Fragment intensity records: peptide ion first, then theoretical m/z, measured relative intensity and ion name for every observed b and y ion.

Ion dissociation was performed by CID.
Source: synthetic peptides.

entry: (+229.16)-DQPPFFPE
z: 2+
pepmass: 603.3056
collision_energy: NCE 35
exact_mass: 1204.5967
masses: [245.113, 345.197, 392.182, 473.256, 539.250, 733.356, 814.430, 861.414, 961.498]
heights: [44, 1, 13, 7, 3, 3, 20, 3, 100]
ann: ["y2", "b1", "y3", "b2", "y4", "y6", "b5", "y7", "b6"]

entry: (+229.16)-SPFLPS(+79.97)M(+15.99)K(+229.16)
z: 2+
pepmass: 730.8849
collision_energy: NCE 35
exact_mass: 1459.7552
masses: [317.202, 376.276, 414.255, 523.311, 524.261, 561.323, 572.787, 674.407, 690.310, 771.460, 787.362, 900.446, 938.459, 1047.515, 1085.494, 1144.568]
heights: [25, 40, 2, 37, 11, 11, 4, 100, 57, 2, 23, 4, 2, 10, 3, 16]
ann: ["b1", "y1", "b2", "y2", "y6++", "b3", "y7++", "b4", "y3", "b5", "y4", "y5", "b6", "y6", "b7", "y7"]

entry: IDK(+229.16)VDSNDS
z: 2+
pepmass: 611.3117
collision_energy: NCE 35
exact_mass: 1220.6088
masses: [221.077, 229.118, 335.120, 343.226, 400.739, 422.152, 444.255, 497.256, 501.277, 537.179, 554.770, 558.790, 586.376, 636.247, 685.445, 800.472, 887.504, 993.505, 1001.547]
heights: [4, 2, 2, 2, 2, 8, 22, 6, 39, 18, 6, 100, 14, 5, 25, 21, 11, 2, 4]
ann: ["y2", "b2", "y3", "b4++", "b5++", "y4", "b6++", "y7++", "b7++", "y5", "y8++", "b8++", "b3", "y6", "b4", "b5", "b6", "y7", "b7"]

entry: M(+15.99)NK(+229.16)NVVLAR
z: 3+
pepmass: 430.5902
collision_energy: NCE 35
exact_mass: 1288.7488
masses: [175.119, 229.658, 246.156, 262.086, 279.192, 310.175, 336.214, 359.240, 367.197, 416.731, 458.309, 466.265, 514.843, 522.807, 557.377, 558.326, 571.864, 619.344, 671.420]
heights: [10, 8, 3, 5, 2, 26, 3, 26, 22, 100, 81, 12, 15, 5, 11, 9, 4, 2, 15]
ann: ["y1", "y4++", "y2", "b2", "y5++", "b3++", "y6++", "y3", "b4++", "b5++", "y4", "b6++", "y7++", "b7++", "y5", "b8++", "y8++", "b3", "y6"]

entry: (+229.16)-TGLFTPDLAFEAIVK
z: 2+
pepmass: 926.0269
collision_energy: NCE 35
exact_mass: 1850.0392
masses: [331.218, 359.265, 388.239, 389.229, 430.302, 501.323, 503.284, 551.811, 559.345, 602.335, 648.392, 675.869, 706.413, 732.411, 749.440, 846.492, 890.535, 961.519, 1005.562, 1074.603, 1102.614, 1145.640, 1203.662, 1292.709, 1350.730, 1421.751, 1492.788, 1520.836, 1605.873, 1704.941]
heights: [1, 8, 10, 2, 23, 23, 11, 1, 12, 5, 48, 5, 6, 15, 93, 17, 39, 62, 5, 51, 20, 100, 23, 24, 12, 18, 39, 9, 26, 10]
ann: ["b1", "y3", "b2", "y7++", "y4", "b3", "y9++", "y10++", "y5", "y11++", "b4", "y12++", "y6", "y13++", "b5", "b6", "y8", "b7", "y9", "b8", "y10", "b9", "y11", "b10", "y12", "b11", "b12", "y14", "b13", "b14"]

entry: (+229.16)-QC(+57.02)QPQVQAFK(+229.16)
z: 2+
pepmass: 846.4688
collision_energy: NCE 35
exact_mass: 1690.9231
masses: [358.229, 376.276, 475.287, 518.259, 523.344, 594.381, 646.318, 667.858, 722.440, 743.371, 821.508, 871.429, 949.567, 970.498, 1046.620, 1098.556, 1169.594, 1174.678, 1316.662, 1334.709]
heights: [17, 22, 2, 22, 27, 29, 74, 1, 32, 5, 25, 22, 4, 27, 100, 29, 22, 8, 19, 25]
ann: ["b1", "y1", "y6++", "b2", "y2", "y3", "b3", "y9++", "y4", "b4", "y5", "b5", "y6", "b6", "y7", "b7", "b8", "y8", "b9", "y9"]